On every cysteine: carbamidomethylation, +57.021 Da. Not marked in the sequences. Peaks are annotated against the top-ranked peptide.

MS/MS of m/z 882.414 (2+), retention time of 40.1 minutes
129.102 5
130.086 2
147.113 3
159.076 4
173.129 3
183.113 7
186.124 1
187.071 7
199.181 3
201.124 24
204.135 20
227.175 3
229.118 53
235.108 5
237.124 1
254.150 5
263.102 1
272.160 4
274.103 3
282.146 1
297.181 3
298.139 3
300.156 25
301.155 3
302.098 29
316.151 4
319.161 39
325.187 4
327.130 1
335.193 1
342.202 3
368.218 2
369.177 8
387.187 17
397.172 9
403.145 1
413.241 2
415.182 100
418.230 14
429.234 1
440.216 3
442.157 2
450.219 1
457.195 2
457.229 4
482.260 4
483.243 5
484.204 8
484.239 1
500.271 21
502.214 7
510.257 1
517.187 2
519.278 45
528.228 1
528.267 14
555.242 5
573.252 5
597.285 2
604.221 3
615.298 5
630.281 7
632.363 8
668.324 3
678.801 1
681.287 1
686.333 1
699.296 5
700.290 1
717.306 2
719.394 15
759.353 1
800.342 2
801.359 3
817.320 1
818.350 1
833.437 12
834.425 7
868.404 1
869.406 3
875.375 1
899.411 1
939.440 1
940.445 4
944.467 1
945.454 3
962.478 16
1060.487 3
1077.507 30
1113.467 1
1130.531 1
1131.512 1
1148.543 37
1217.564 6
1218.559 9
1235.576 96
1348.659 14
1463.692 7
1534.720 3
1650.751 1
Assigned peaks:
147.11 y1 +K
204.14 y2 +G
319.16 y3 +N[Deamidated]
418.23 y4 +V
519.28 y5 +T
632.36 y6 +I
719.39 y7 +S
833.44 y8 +N
962.48 y9 +E
1077.51 y10 +D
1148.54 y11 +A
1235.58 y12 +S
1348.66 y13 +I
1463.69 y14 +D
1534.72 y15 +A
229.12 b2 +LD
300.16 b3 +A
415.18 b4 +D
528.27 b5 +I
615.30 b6 +S
686.33 b7 +A
801.36 b8 +D
129.10 y1-H2O
130.09 y1-NH3
186.12 y2-H2O
944.47 y9-H2O
945.45 y9-NH3
1060.49 y10-NH3
1130.53 y11-H2O
1131.51 y11-NH3
1217.56 y12-H2O
1218.56 y12-NH3
759.35 y15-NH3²⁺
282.15 b3-H2O
397.17 b4-H2O
510.26 b5-H2O
597.29 b6-H2O
668.32 b7-H2O
1113.47 b11-H2O
201.12 a2
272.16 a3
387.19 a4
500.27 a5
159.08 int(SA)
187.07 int(DA)
274.10 int(SAD)
298.14 int(DIS-H2O)
302.10 int(DAD)
316.15 int(DIS)
403.15 int(SADE)
429.23 int(ITVN[Deamidated])
Plausible peptides:
1. LDADISADENSITVN[Deamidated]GK at M+1: 0.90
Formula: C72H119N19O32; Calculated mass: 1761.8269 Da; Intensity explained: 83%; Bonds covered: 15 of 16; Species: Synechocystis sp.; Observed mass: 1762.813 Da (M+1 peak); Residues the ladder does not order: L1-D2

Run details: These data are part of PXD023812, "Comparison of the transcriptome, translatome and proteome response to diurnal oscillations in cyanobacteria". The sample under study is from Synechocystis sp. PCC 6803 substr. GT-I. The digestion used trypsin. Acquisition details: instrument Q Exactive HF, fragmentation HCD.